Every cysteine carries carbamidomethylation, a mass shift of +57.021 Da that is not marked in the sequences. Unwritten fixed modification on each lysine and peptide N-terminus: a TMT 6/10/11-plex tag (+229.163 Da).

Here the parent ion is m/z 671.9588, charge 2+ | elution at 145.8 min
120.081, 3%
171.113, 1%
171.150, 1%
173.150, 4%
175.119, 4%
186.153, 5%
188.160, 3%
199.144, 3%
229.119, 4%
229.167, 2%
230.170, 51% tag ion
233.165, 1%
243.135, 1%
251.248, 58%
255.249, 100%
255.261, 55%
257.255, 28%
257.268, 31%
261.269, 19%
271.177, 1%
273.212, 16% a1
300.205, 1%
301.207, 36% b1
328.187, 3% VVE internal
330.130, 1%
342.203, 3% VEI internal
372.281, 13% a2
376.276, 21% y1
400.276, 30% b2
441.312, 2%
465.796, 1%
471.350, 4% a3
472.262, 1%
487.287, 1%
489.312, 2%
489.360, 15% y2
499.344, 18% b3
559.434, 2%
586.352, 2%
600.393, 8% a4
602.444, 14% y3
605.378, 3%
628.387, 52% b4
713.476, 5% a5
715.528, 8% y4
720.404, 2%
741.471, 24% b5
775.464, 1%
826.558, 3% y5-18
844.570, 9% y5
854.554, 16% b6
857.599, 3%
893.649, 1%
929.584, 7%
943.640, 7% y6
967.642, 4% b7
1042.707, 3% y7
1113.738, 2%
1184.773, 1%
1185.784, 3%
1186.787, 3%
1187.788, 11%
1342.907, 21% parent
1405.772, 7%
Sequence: AVVEILLK, 99%
Mods: only the fixed ones | Molecular formula: C58[13C]8H117N11[15N]2O15 | Mass error: +2.2 ppm | Matched intensity: 50% | Cleavages seen: 7 of 7 | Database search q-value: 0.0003 | Neutral mass: 1341.903 Da | Residues whose order the peaks leave open: none
Apparently also in the isolation window: KLNDFVDDVAFIR, 3+, precursor 670.72. Ions: 175.119 y1, 605.378 y5, 720.404 y6, 929.584 b4, 1405.772 b8

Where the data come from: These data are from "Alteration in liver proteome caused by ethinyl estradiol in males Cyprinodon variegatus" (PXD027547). Sample source (organism): Cyprinodon variegatus. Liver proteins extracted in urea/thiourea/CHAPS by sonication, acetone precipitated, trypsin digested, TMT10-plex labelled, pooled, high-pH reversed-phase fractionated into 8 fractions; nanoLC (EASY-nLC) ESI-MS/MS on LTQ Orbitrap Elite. Conditions of this sample: run type: fraction series; material: liver; sex: male; TMT mix: 5 ethinyl estradiol 100 ng/L pools and 5 solvent control (DMSO) pools; time: 7 days exposure. Protein digestion was performed with trypsin. Tandem mass spectra were obtained on LTQ Orbitrap Elite.